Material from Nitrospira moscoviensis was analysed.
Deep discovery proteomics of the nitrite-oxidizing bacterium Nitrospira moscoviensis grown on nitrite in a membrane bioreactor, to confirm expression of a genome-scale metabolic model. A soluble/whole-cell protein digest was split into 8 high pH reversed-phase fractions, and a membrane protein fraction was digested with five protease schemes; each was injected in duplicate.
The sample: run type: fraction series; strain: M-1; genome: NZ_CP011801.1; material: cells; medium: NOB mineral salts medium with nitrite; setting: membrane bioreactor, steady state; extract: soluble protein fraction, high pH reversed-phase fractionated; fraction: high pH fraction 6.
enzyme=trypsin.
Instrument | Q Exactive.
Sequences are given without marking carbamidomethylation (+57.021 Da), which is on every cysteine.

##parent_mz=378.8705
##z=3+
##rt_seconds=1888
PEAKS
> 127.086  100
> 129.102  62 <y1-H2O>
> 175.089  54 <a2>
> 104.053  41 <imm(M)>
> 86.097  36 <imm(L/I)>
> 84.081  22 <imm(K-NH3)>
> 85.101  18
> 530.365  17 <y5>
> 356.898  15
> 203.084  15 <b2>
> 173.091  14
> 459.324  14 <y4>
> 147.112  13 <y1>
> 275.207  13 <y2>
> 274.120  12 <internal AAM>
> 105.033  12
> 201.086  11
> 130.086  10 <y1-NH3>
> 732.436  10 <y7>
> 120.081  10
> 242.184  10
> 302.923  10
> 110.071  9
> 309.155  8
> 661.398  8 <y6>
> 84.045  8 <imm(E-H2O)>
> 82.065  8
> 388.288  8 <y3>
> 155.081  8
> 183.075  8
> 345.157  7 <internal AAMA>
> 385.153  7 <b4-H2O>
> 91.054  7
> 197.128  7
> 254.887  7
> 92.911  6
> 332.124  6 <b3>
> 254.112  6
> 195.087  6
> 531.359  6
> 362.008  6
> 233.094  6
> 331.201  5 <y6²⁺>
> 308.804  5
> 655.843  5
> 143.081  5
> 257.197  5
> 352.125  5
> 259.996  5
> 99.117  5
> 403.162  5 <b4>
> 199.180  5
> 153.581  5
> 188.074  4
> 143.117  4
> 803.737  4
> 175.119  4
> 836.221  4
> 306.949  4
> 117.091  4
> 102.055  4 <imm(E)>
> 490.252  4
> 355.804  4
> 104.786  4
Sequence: AMEAAMAALKK, probability 99%
Chemical formula: C48H87N13O14S2
Monoisotopic mass: 1133.5937 Da
Precursor error: -3.5 ppm
Matched intensity: 50%
Backbone bonds with an ion: 9 of 10
Protein: Putative Tol-Pal system protein YbgF (Modular protein) (NITMOv2_3694, A0A0K2GGL8)
Location: 156-166
Protein's organism: Nitrospira moscoviensis
Measured neutral mass: 1133.590 Da